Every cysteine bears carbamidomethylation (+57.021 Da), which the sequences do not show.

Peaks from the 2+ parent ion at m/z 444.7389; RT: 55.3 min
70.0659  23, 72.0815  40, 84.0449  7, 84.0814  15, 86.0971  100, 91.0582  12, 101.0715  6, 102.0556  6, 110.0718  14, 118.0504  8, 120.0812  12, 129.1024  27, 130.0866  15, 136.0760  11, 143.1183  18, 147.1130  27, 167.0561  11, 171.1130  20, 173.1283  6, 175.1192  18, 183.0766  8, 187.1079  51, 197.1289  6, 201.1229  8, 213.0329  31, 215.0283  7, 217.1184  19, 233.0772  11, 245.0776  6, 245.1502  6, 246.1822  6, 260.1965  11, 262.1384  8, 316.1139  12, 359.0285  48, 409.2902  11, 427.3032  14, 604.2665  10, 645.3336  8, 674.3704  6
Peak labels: immonium V 72.0815; immonium E-H2O 84.0449; immonium K-NH3 84.0814; immonium L/I 86.0971; immonium E 102.0556; y1-H2O 129.1024; y1-NH3 130.0866; y1 147.1130; a2 187.1079; y2 260.1965; internal-DEA 316.1139; y6 674.3704
Possible peptides:
  DVDEAVLK - probable
PTMs: none
Mass error: +3.6 ppm
Bond coverage: 3 of 7
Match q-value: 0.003
Protein: MICOS complex subunit MIC60-2 (immt-2, Q9XXN2)
Location: 416-423
Neutral mass: 887.463 Da
Stretches of unproven order: D1-V2, D3-V6

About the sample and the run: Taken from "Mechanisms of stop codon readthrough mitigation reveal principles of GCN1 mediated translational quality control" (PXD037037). Species listed for the study: Caenorhabditis elegans and Homo sapiens. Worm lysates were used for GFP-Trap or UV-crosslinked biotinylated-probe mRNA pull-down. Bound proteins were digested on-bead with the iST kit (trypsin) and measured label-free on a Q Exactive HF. Digestion: trypsin. Fragment spectra were generated by HCD and measured on Q Exactive HF.